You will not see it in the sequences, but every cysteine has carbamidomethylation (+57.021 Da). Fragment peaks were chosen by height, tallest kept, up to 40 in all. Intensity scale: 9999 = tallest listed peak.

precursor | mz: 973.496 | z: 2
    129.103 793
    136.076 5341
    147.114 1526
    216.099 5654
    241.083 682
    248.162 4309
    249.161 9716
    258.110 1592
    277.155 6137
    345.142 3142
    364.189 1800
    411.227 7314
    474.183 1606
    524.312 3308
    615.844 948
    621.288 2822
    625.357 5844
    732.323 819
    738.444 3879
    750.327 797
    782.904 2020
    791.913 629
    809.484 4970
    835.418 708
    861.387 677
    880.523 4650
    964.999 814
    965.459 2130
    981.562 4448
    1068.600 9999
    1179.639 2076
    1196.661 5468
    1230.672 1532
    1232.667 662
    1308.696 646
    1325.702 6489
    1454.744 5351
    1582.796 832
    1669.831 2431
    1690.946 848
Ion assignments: 147.114 [y1 +K], 248.162 [y2 +T], 411.227 [y3 +Y], 524.312 [y4 +L], 625.357 [y5 +T], 738.444 [y6 +L], 809.484 [y7 +A], 880.523 [y8 +A], 981.562 [y9 +T], 1068.600 [y10 +S], 1196.661 [y11 +Q], 1325.702 [y12 +E], 1454.744 [y13 +E], 1582.796 [y14 +Q], 791.913 [y14++], 1669.831 [y15 +S], 835.418 [y15++], 277.155 [b2 +YL], 364.189 [b3 +S], 621.288 [b5 +QE], 750.327 [b6 +E], 129.103 [y1-H2O], 1179.639 [y11-NH3], 1308.696 [y12-NH3], 782.904 [y14-H2O++], 732.323 [b6-H2O], 249.161 [a2], 964.999 [p-NH3++], 216.099 [internal SQ], 258.110 [internal QE], 345.142 [internal SQE], 474.183 [internal SQEE], 136.076 [imm Y]
Best hit: YLSQEEQSTAALTLYTK 0.99
Formula: C86H136N20O31
Calculated mass: 1944.9680 Da
Observed mass: 1944.977 Da
Stretches of unproven order: Y1-L2

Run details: Derived from Homo sapiens. Digestion protease: trypsin. For these spectra the fragmentation method was HCD.